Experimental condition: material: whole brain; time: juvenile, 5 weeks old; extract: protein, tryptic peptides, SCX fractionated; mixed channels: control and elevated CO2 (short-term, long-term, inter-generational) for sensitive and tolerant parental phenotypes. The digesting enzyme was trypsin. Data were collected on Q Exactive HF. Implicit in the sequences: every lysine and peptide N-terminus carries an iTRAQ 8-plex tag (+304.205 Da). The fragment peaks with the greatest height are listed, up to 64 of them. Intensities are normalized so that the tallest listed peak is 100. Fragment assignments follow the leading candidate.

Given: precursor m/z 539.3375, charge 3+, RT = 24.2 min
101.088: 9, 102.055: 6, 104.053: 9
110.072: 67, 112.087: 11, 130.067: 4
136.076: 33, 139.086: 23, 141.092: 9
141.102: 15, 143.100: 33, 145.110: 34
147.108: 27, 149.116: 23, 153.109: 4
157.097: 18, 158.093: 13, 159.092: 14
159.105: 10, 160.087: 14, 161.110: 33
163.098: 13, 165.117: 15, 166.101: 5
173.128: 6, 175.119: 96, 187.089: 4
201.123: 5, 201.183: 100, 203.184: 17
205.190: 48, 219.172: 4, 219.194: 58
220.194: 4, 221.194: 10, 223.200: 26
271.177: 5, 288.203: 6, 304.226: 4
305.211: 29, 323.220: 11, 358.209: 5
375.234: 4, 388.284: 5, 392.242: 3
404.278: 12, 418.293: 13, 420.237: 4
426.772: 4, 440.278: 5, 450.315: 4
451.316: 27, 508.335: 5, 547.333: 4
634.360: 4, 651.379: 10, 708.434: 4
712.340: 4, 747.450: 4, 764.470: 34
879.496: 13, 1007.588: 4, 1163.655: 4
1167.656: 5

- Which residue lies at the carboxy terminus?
  R, arginine.

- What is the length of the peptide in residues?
  It contains 8 residues.

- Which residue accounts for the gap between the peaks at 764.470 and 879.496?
  A gap of 115.026 fits aspartate (D), residue mass 115.027.

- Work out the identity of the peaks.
  112.087 [imm. R-NH3], 136.076 [imm. Y], 158.093 [y_1-NH3], 175.119 [y_1], 271.177 [y_2-NH3], 288.203 [y_2], 305.211 [tag ion], 358.209 [y_3-NH3], 375.234 [y_3], 426.772 [b_2(2+)], 634.360 [y_5-NH3], 651.379 [y_5], 747.450 [y_6-NH3], 764.470 [y_6], 879.496 [y_7]

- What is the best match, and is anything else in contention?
  KDLLYSIR (99%)

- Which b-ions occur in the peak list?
  b2.

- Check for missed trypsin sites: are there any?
  1 missed, following K1.

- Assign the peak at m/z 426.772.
  Ion: b_2(2+). m/z: 426.772. Corresponds to the first 2 residues (KD), charge 2+.

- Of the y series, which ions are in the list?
  y1, y2, y3, y5, y6 and y7.